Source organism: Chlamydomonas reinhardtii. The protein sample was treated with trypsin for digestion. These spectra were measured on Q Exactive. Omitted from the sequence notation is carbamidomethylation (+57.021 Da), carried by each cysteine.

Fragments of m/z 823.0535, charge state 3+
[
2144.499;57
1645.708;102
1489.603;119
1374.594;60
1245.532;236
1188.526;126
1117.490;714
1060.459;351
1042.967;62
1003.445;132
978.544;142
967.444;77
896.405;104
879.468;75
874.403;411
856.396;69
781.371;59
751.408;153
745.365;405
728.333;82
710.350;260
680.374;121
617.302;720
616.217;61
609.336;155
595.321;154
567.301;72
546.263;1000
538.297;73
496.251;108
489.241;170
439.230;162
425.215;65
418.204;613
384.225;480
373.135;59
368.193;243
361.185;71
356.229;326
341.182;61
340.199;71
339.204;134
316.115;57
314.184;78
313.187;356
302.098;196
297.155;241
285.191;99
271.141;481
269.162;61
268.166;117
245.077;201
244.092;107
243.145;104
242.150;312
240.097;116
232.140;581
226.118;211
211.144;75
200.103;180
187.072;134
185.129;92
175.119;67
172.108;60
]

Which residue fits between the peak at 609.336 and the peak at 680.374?
The distance between the peaks is 71.038, which fits the residue mass of alanine (A), 71.037.

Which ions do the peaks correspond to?
172.108 int. QA-CO; 175.119 y1; 185.129 b2; 187.072 int. EG; 200.103 int. QA; 226.118 int. APG; 232.140 y2; 242.150 b3; 244.092 int. GGE; 245.077 int. DE; 271.141 int. GAAA; 285.191 a4; 297.155 int. GAAP; 302.098 int. DEG; 313.187 b4; 316.115 int. GEE; 356.229 a5; 361.185 y3; 368.193 int. PGAAA; 373.135 int. DEGA; 384.225 b5; 418.204 y4; 439.230 int. PGAAAA; 489.241 y5; 538.297 b7; 546.263 y6; 609.336 b8; 617.302 y7; 680.374 b9; 728.333 y8-NH3; 745.365 y8; 751.408 b10; 856.396 y9-H2O; 874.403 y9; 879.468 b12; 978.544 b13; 1003.445 y10; 1060.459 y11; 1117.490 y12; 1188.526 y13; 1374.594 y15; 1645.708 y18

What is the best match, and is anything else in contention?
ALGAAPGAAAAGVDEGAGGEEQAGAGEGR
Reliability: 99%
Lower-ranked matches: none close

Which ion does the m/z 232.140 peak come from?
m/z 232.140 = y2; the last 2 residues (GR), charge 1+.